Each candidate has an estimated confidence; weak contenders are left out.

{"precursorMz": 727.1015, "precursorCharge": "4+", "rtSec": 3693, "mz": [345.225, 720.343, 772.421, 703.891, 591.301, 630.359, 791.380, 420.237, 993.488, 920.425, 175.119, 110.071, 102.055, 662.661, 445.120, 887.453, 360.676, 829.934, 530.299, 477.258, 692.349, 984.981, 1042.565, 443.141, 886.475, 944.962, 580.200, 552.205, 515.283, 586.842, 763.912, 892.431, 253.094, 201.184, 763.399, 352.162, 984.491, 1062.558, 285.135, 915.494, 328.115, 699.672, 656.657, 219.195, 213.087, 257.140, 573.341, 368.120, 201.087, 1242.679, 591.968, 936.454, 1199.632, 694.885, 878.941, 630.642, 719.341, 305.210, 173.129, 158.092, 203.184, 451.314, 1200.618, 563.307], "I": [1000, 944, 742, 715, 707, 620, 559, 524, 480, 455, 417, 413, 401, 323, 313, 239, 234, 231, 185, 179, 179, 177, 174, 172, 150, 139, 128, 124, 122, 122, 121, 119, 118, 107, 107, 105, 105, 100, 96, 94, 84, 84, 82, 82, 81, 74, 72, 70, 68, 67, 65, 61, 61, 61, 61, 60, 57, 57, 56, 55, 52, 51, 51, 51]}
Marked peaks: 345.225 [y3], 720.343 [b4], 772.421 [y14^2], 703.891 [y13^2], 591.301 [b3], 630.359 [y12^2], 791.380 [b5], 420.237 [b1], 993.488 [y18^2], 920.425 [b6], 175.119 [y1], 110.071 [Imm-H], 102.055 [Imm-E], 662.661 [y18^3], 887.453 [y16^2], 829.934 [y15^2], 530.299 [y10^2], 477.258 [b2], 692.349 [a4], 984.981 [y18-NH3^2], 1042.565 [y10-NH3], 443.141 [int. PDDD], 886.475 [y8-NH3], 944.962 [y17^2], 580.200 [int. PDDDH], 515.283 [y14^3], 586.842 [y11^2], 763.912 [y14-NH3^2], 892.431 [a6], 253.094 [int. DH], 763.399 [a5], 984.491 [y18-H2O^2], 285.135 [int. HF], 328.115 [int. PDD], 213.087 [int. PD], 257.140 [int. HF-CO], 573.341 [y5], 368.120 [int. DDH], 201.087 [int. EA], 1242.679 [y12-NH3], 591.968 [y16^3], 936.454 [y17-NH3^2], 694.885 [y13-H2O^2], 878.941 [y16-NH3^2], 305.210 [intact tag], 158.092 [y1-NH3], 563.307 [a3]
Proposed sequence: [+304.2054]-DGNEAEPDDDHFSIGVSSRLDGLR
Est. probability: 99%
Mods: an iTRAQ 8-plex tag on the N-terminus | Formula: C114[13C]7H189N36[15N]O46 | Monoisotopic mass: 2904.3793 Da | Mass error: -0.8 ppm | Matched intensity: 88% | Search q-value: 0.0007 | Protein match: RISC-loading complex subunit TARBP2 (Tarbp2, Q3SWU0) | Measured neutral mass: 2904.377 Da | Order not fixed by the main ion series: G15-R19, L20-D21, G22-L23

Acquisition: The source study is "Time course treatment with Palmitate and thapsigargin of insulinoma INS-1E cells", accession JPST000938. Organism(s): Rattus rattus. Experimental condition: material: INS-1E insulinoma cells; strain: INS-1E. Digestion protease: trypsin. Spectra were acquired by HCD fragmentation; the instrument was LTQ Orbitrap Velos.